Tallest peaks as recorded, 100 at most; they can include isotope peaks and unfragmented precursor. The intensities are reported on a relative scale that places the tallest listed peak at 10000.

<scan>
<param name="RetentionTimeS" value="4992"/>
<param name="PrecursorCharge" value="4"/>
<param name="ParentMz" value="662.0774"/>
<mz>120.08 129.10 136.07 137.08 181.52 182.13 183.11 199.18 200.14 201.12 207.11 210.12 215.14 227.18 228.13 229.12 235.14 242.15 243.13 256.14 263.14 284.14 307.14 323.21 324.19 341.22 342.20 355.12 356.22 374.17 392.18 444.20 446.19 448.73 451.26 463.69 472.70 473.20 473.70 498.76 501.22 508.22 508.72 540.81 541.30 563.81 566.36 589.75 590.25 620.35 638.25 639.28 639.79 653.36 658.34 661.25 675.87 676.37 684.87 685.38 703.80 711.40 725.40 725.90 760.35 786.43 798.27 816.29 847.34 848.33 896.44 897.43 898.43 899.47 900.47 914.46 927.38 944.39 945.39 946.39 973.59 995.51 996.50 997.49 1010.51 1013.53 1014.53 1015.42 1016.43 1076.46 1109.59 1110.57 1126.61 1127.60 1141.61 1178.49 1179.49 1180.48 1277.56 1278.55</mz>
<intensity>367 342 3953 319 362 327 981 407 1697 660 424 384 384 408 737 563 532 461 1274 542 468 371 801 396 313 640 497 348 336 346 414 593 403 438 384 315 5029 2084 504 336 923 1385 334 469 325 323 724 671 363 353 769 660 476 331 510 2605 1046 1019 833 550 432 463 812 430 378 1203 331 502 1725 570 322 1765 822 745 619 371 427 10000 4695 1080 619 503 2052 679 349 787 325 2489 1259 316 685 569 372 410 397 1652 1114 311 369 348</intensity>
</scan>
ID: QVLQSDKDVLLEVYAPWC[Carbamidomethyl]GHC[Carbamidomethyl]K (confidence 0.99)
PTMs: carbamidomethylation on C18 and carbamidomethylation on C21
Share of listed intensity explained: 81%
Bonds covered: 14 of 21
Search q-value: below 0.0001
Organism: Toxoplasma gondii
Stretches of unproven order: Q1-V2, Q4-D8, W17-C18, C21-K22
What each peak is:
944.39: y7+
472.70: y7++
945.39: y7+ iso1
136.07: imm. Y
1015.42: y8+
473.20: y7++ iso1
996.50: b9-NH3+
897.43: b8-NH3+
847.34: y6+
200.14: a2+
1178.49: y9+
508.22: y8++
243.13: internal-LE
1016.43: y8+ iso1
1179.49: y9+ iso1
946.39: y7+ iso2
675.87: b12-H2O++
676.37: b12-H2O++ iso1
501.22: y4+
684.87: b12++
898.43: b8-NH3+ iso1
725.40: b13-H2O++
307.14: y2+
1013.53: b9+
638.25: internal-PWC[Carbamidomethyl]GH
228.13: b2+
1109.59: b10-NH3+
589.75: y9++
201.12: internal-EV-CO
639.28: y10++
341.22: b3+
444.20: y3+
848.33: y6+ iso1
229.12: internal-EV
685.38: b12++ iso1
256.14: internal-PW-CO
235.14: internal-VY-CO
473.70: y7++ iso2
995.51: b9-H2O+
342.20: internal-LEV
263.14: internal-VY
242.15: internal-LQ
448.73: b8-H2O++
703.80: y11++
392.18: internal-EVY
227.18: internal-LL
199.18: internal-LL-CO
446.19: internal-SDKD
323.21: b3-H2O+
210.12: b2-H2O+
215.14: internal-LE-CO
451.26: b4-H2O+
760.35: y12++
1126.61: b10+
284.14: internal-PW
914.46: b8+
1277.56: y10+
590.25: y9++ iso1
620.35: b11++
355.12: internal-C[Carbamidomethyl]GH
374.17: internal-EVY-H2O
129.10: y1-H2O+
356.22: internal-LLE
508.72: y8++ iso1
1014.53: b9+ iso1
563.81: b10++
896.44: b8-H2O+
137.08: imm. Y iso1
324.19: b3-NH3+
1180.48: y9+ iso2

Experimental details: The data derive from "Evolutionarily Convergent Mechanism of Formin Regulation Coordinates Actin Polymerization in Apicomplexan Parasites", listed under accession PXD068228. The sample was sourced from Toxoplasma gondii ME49. Bead-bound proteins boiled in reducing buffer, partly separated on 12% Bis-Tris gel, Coomassie-stained, excised, reduced, alkylated, trypsin-digested in gel; 2 h C18 nanoLC on Orbitrap Eclipse, data-dependent HCD MS2. Recorded for this sample: strain: ME49; extract: in-gel tryptic digest. Digest: trypsin. Recorded on Orbitrap Eclipse.